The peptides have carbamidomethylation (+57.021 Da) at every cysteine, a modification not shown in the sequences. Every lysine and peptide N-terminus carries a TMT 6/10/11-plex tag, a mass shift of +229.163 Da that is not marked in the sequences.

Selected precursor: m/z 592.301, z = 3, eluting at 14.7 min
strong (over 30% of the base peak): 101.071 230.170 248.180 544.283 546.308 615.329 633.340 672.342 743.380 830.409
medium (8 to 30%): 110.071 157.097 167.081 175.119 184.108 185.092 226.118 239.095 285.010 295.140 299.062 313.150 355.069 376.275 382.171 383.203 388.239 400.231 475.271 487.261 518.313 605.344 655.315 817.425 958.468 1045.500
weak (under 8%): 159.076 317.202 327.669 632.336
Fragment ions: {"175.119": "y1 +R", "400.231": "y3 +PQ", "487.261": "y4 +S", "544.283": "y5 +G", "672.342": "y6 +Q", "743.380": "y7 +A", "830.409": "y8 +S", "958.468": "y9 +Q", "1045.500": "y10 +S", "317.202": "b1 +S", "388.239": "b2 +A", "475.271": "b3 +S", "546.308": "b4 +A", "633.340": "b5 +S", "817.425": "b7 +PS", "383.203": "y3-NH3", "655.315": "y6-NH3", "327.669": "y6-H2O++", "615.329": "b5-H2O", "518.313": "a4", "605.344": "a5", "157.097": "internal SP-CO", "159.076": "internal AS", "167.081": "internal SP-H2O", "185.092": "internal SP", "226.118": "internal PQ", "295.140": "internal PSQ-H2O", "313.150": "internal PSQ", "101.071": "Q immonium", "230.170": "whole tag"}
Match: SASASPSQSAQGSPQR
Confidence in the match: 0.99
Modifications: only the fixed ones
Explained intensity: 77%
Protein's organism: Oreochromis niloticus
Order not fixed by the main ion series: P14-Q15

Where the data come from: The sample comes from Oreochromis niloticus niloticus. The sample: fraction: 10. The peptides come from proteins digested with trypsin. Acquired on Q Exactive with HCD.